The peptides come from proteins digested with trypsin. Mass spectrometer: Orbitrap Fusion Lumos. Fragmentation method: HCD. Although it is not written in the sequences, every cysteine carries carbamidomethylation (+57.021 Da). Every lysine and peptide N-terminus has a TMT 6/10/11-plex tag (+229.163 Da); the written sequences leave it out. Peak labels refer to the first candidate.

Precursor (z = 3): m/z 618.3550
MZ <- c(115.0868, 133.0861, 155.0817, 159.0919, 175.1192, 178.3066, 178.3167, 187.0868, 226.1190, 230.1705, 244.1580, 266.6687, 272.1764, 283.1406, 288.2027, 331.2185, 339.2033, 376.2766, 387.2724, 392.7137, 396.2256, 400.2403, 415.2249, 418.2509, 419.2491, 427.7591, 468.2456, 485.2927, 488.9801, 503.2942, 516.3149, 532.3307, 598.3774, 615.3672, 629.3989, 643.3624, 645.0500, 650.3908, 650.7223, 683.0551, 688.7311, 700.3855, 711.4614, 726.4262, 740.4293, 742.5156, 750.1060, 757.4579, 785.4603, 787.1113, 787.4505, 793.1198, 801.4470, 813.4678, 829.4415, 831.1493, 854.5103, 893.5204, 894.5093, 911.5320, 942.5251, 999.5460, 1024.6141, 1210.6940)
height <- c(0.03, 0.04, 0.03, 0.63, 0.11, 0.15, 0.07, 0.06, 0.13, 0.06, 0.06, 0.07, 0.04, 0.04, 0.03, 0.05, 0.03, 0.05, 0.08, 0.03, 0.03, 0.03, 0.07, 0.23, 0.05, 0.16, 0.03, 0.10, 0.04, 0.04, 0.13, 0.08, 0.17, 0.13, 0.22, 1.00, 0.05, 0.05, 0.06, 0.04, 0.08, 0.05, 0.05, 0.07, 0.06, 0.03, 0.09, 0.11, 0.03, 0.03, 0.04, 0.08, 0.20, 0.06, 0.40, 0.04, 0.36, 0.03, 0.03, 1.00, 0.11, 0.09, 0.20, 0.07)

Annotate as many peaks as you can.
175.1192 is y1 +R; 288.2027 is y2 +I; 387.2724 is y3 +V; 516.3149 is y4 +E; 629.3989 is y5 +I; 757.4579 is y6 +Q; 854.5103 is y7 +P; 427.7591 is y7^2; 911.5320 is y8 +G; 1024.6141 is y9 +L; 1210.6940 is y10 +W; 331.2185 is b1 +T; 418.2509 is b2 +S; 643.3624 is b4 +PQ; 829.4415 is b5 +W; 942.5251 is b6 +L; 999.5460 is b7 +G; 740.4293 is y6-NH3; 419.2491 is y7-NH3^2; 893.5204 is y8-H2O; 894.5093 is y8-NH3; 400.2403 is b2-H2O; 615.3672 is a4; 801.4470 is a5; 155.0817 is int(GP); 226.1190 is int(PQ); 283.1406 is int(GPQ); 339.2033 is int(PQI); 396.2256 is int(LGPQ); 468.2456 is int(PQIE); 159.0919 is imm W; 230.1705 is whole tag

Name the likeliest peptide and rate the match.
* TSPQWLGPQIEVIR (prob. 0.99)

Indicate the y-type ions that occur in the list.
y1, y2, y3, y4, y5, y6, y7, y8, y9 and y10.

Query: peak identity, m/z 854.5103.
The ion observed at m/z 854.5103 is y7. It represents the last 7 residues (PQIEVIR), charge 1+.